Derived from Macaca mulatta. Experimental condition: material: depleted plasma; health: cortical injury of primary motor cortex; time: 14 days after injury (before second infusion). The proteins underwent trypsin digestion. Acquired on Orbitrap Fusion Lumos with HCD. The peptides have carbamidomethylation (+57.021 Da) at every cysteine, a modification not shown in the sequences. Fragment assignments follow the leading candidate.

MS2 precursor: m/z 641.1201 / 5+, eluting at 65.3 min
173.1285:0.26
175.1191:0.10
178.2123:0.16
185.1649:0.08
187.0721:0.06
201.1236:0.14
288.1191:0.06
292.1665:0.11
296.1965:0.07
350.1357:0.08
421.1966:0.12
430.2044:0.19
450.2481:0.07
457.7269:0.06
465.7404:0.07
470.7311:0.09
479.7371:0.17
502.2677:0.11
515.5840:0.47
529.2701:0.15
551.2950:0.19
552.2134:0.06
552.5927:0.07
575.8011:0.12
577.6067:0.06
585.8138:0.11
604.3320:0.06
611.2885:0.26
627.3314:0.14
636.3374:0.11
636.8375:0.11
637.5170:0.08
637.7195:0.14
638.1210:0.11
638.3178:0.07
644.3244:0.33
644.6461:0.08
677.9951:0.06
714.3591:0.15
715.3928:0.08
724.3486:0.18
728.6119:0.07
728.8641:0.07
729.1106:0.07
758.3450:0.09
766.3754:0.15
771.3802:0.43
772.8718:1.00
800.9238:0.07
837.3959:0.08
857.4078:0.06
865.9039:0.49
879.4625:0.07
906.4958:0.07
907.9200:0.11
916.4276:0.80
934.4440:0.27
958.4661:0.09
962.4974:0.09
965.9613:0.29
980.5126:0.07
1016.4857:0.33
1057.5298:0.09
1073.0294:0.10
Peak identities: 175.1191 y1 +R | 502.2677 y7^2+ | 575.8011 y8^2+ +F | 644.3244 y9^2+ +H | 724.3486 y10^2+ +C | 772.8718 y11^2+ +P | 515.5840 y11^3+ | 837.3959 y12^2+ +E | 865.9039 y13^2+ +G | 577.6067 y13^3+ | 916.4276 y14^2+ +T | 611.2885 y14^3+ | 965.9613 y15^2+ +V | 1016.4857 y16^2+ +T | 677.9951 y16^3+ | 1073.0294 y17^2+ +L | 292.1665 b2 +YK | 758.3450 b6 | 430.2044 b7^2+ +T | 958.4661 b8 +V | 479.7371 b8^2+ | 1057.5298 b9 +V | 529.2701 b9^2+ | 585.8138 b10^2+ +L | 636.3374 b11^2+ +T | 907.9200 y14-NH3^2+ | 421.1966 b7-H2O^2+ | 470.7311 b8-H2O^2+ | 627.3314 b11-H2O^2+ | 637.5170 prec-H2O^5+ | 637.7195 prec-NH3^5+ | 173.1285 int(TV-CO) | 187.0721 int(GE) | 201.1236 int(TV) | 288.1191 int(TGE) | 636.8375 b11^2+ isotope
Peptide matches:
1. YKAEEHTVVLTVTGEPCHFPFQYHRR: 0.99
PTMs: only the fixed ones | Elemental formula: C145H213N41O40S | Theoretical neutral mass: 3200.5614 Da | Precursor error: +0.8 ppm | Bonds covered: 16 of 25 | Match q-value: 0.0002 | Neutral mass: 3200.564 Da | Stretches of unproven order: Y1-K2, A3-H6, P20-R25